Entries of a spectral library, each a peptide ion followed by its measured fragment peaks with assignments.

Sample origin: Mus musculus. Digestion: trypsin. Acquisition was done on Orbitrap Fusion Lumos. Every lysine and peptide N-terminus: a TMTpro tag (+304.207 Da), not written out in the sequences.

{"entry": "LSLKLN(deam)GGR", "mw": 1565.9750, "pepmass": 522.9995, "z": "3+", "peakList": {"110.0711": 24, "158.0921": [7, "y1-NH3+"], "175.1186": [19, "y1+"], "183.1487": 10, "198.1071": 3, "211.1437": 5, "215.1387": 4, "230.1696": 10, "233.1797": 5, "272.1346": [3, "y3-NH3+"], "278.1818": 3, "289.1613": [100, "y3+"], "305.2138": [15, "intact tag"], "321.2090": 9, "323.2245": 8, "331.2769": 4, "334.2405": 5, "348.2567": 6, "358.1831": 7, "376.2509": 27, "386.1778": [5, "y4-H2O+"], "388.2859": 3, "389.2501": 5, "399.2195": 4, "404.1879": [26, "y4+"], "414.2778": 16, "418.2978": [12, "b1+"], "442.2726": 34, "452.2807": 3, "495.3249": 7, "505.3329": [5, "b2+"], "511.8632": 3, "517.2737": [3, "y5+"], "518.2927": 7, "555.3576": 5, "568.4060": 4, "575.3487": [6, "y8++"], "617.3604": 18, "618.4098": [3, "b3+"], "684.3986": 19, "703.4254": 21, "730.4431": 8, "827.4967": 21, "911.5226": 7, "964.5602": 5, "1050.7145": [15, "b4+"], "1117.6864": 3, "1118.6865": 9, "1121.7003": 6, "1149.6836": [4, "y8+"], "1163.7942": [6, "b5+"], "1181.8080": 4, "1240.7336": 3, "1244.7080": 8, "1250.7245": 5, "1252.7250": 13, "1256.7434": 17, "1262.7754": 4, "1274.7050": 3, "1278.8257": [25, "b6+"], "1388.8278": 5, "1406.8425": 53, "1435.8353": 4, "1483.8447": 3}}
Match probability: 99%

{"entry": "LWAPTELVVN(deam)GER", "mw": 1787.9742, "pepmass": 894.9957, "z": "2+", "peakList": {"110.0711": 3, "112.0870": [3, "imm(R-NH3)"], "136.5387": 3, "150.9389": 3, "156.6172": 3, "158.0921": [7, "y1-NH3+"], "161.6496": 3, "175.1187": [33, "y1+"], "178.3044": 6, "179.1695": 4, "230.1698": 23, "232.1765": 4, "233.1798": 9, "248.1932": 4, "272.4065": 4, "286.5867": 3, "305.2141": [27, "intact tag"], "323.2251": 6, "325.4752": 4, "326.1451": 6, "328.1502": [7, "int. PTE"], "361.1830": [100, "y3+"], "390.3036": [27, "a1+"], "418.2984": [56, "b1+"], "441.2330": [7, "int. PTEL"], "451.3188": 15, "459.1842": [6, "y4-NH3+"], "493.2782": 5, "513.9509": 4, "518.0349": 4, "575.2772": [4, "y5+"], "576.3824": [8, "a2+"], "604.3771": [23, "b2+"], "675.4153": [27, "b3+"], "684.3514": 4, "712.3498": 5, "744.4652": 5, "752.6833": 4, "767.9709": 4, "778.4196": 4, "787.4322": [10, "y7+"], "835.4219": 4, "857.4201": 7, "965.4562": 5, "970.5544": 23, "1002.5568": [4, "b6+"], "1013.5001": 4, "1086.5918": 5, "1114.5734": [16, "y10+"], "1185.6110": [12, "y11+"], "1371.6841": [8, "y12+"], "1372.6938": 41, "1485.7782": 9, "1486.7460": 4, "1553.6936": 4, "1560.8118": 6, "1615.8431": 5, "1628.8453": 23}}
Match probability: 99%

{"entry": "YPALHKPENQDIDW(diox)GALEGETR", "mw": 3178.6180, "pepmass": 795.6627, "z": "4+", "peakList": {"110.0712": [64, "imm(H)"], "120.0806": 9, "136.0755": [31, "imm(Y)"], "175.1188": [13, "y1+"], "227.1025": [7, "int. PE"], "230.1700": 15, "232.1401": 10, "276.1663": [37, "y2+"], "305.2141": [66, "intact tag"], "341.1453": [7, "int. PEN"], "388.2880": 65, "419.2570": 18, "451.3195": 14, "461.3046": 11, "462.2309": [38, "y4+"], "468.2772": [72, "b1+"], "528.3210": 25, "556.3158": 89, "570.3680": [10, "int. HK"], "584.2305": [19, "int. PENQD"], "591.2731": [29, "y5+"], "636.3676": [56, "b3+"], "637.3352": 7, "691.3842": 15, "704.3566": [25, "y6+"], "719.3793": 45, "721.4564": [9, "a4+"], "736.4058": 7, "749.4514": [72, "b4+"], "775.3945": [13, "y7+"], "819.4426": 8, "823.5462": 7, "832.4149": [34, "y8+"], "847.4380": 72, "851.5425": [14, "int. PALHK"], "858.5146": [9, "a5+"], "886.5097": [24, "b5+"], "895.5853": 7, "903.5352": 18, "918.4750": 51, "1019.5235": 13, "1030.4933": 12, "1033.4567": [29, "y9-NH3+"], "1047.5171": 100, "1050.4833": [29, "y9+"], "1118.5880": 10, "1146.5865": 41, "1165.5112": [42, "y10+"], "1240.7009": 13, "1278.5957": [20, "y11+"], "1290.8158": [18, "a6+"], "1293.6537": 9, "1318.8119": [54, "b6+"], "1318.8256": 19, "1362.6735": 13, "1393.6219": [12, "y12+"], "1430.7319": 14, "1587.8501": 9, "1861.8143": [21, "y16+"], "1887.9937": 9, "1902.0352": [24, "b11+"], "2035.0575": 7, "2130.1472": [9, "b13+"], "2406.2410": 8}}
Match probability: 90%

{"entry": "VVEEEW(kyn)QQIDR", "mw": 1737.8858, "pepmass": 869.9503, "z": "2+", "peakList": {"112.0867": [3, "imm(R-NH3)"], "138.0548": 6, "146.0597": 5, "158.0922": [6, "y1-NH3+"], "174.0546": 7, "175.1188": [75, "y1+"], "178.3046": 5, "204.0857": 3, "229.1178": [4, "int. VE"], "230.1698": 20, "233.1798": 11, "273.1193": [9, "y2-NH3+"], "290.1454": [6, "y2+"], "302.1129": 6, "304.2302": 4, "305.2141": [25, "intact tag"], "306.1446": 6, "319.1395": [5, "int. W(kyn)Q"], "323.2246": 4, "376.2874": [28, "a1+"], "386.2022": [4, "y3-NH3+"], "403.2296": [5, "y3+"], "403.2793": 4, "404.2824": [59, "b1+"], "430.1710": 4, "447.1986": [4, "int. W(kyn)QQ"], "451.3193": 7, "503.3508": [18, "b2+"], "531.2879": [7, "y4+"], "577.3250": 4, "632.3936": [19, "b3+"], "642.3190": [4, "y5-NH3+"], "659.3476": [7, "y5+"], "676.3932": 4, "761.4359": [22, "b4+"], "781.3478": 4, "793.3913": 4, "805.4348": 6, "832.3940": [35, "y6-NH3+"], "849.4206": [24, "y6+"], "862.4858": [3, "a5+"], "890.4795": [20, "b5+"], "907.5020": 15, "978.4622": [21, "y7+"], "1080.5498": [11, "b6+"], "1097.5803": 4, "1107.5031": [23, "y8+"], "1108.6121": 5, "1191.6520": 5, "1208.6088": [7, "b7+"], "1218.5370": [4, "y9-H2O+"], "1236.5475": [17, "y9+"], "1335.6123": [41, "y10+"], "1348.7808": 6, "1403.6482": 6, "1434.6855": 7, "1491.7089": 4, "1506.7175": 9, "1509.7279": 10, "1560.7313": 12, "1577.7522": 49, "1578.7513": 100, "1607.7523": 6, "1720.8789": 3}}
Match probability: 90%